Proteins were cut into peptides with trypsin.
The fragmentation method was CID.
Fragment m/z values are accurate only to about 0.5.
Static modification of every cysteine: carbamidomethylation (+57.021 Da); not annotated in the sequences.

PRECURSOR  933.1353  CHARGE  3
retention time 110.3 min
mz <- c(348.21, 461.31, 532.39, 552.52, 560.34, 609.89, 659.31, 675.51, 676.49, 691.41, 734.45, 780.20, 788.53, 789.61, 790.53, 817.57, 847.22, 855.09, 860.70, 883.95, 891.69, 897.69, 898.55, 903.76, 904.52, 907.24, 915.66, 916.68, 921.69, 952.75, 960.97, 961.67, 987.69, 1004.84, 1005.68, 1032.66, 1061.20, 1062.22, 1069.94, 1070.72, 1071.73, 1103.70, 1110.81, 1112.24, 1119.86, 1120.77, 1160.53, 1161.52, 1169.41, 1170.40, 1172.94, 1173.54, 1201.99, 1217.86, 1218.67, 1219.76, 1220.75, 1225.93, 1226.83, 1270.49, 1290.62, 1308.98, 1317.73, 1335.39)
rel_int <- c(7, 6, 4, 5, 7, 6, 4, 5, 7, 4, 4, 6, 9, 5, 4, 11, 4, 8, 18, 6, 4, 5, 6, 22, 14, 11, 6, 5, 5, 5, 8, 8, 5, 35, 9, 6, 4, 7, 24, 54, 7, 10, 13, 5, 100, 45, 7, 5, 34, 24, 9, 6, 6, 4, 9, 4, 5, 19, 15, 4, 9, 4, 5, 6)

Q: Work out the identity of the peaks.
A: 675.51 -> y6; 788.53 -> y7 +I; 903.76 -> y8 +D; 1032.66 -> y9 +E; 1103.70 -> y10 +A; 1218.67 -> y11 +D; 609.89 -> y11^2; 960.97 -> y17^2; 1004.84 -> y18^2 +S; 1069.94 -> y19^2 +M; 1119.86 -> y20^2 +V; 1169.41 -> y21^2 +V; 1225.93 -> y22^2 +L; 817.57 -> y22^3; 1290.62 -> y23^2 +E; 860.70 -> y23^3; 348.21 -> b3 +FAE; 461.31 -> b4 +L; 560.34 -> b5 +V; 659.31 -> b6 +V; 1062.22 -> b19^2; 1110.81 -> y20-18^2; 789.61 -> y7+i; 1219.76 -> y11+i

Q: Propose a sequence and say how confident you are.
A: {"FAELVVMSNPSKFEDAEDIAKESLK": "99%"}

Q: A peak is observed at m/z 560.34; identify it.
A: Ion: b5. m/z: 560.34. Corresponds to the first 5 residues (FAELV), charge 1+.

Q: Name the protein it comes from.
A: Uncharacterized protein (NWMN_1196, A0A0H3KG60), residues 10 to 34.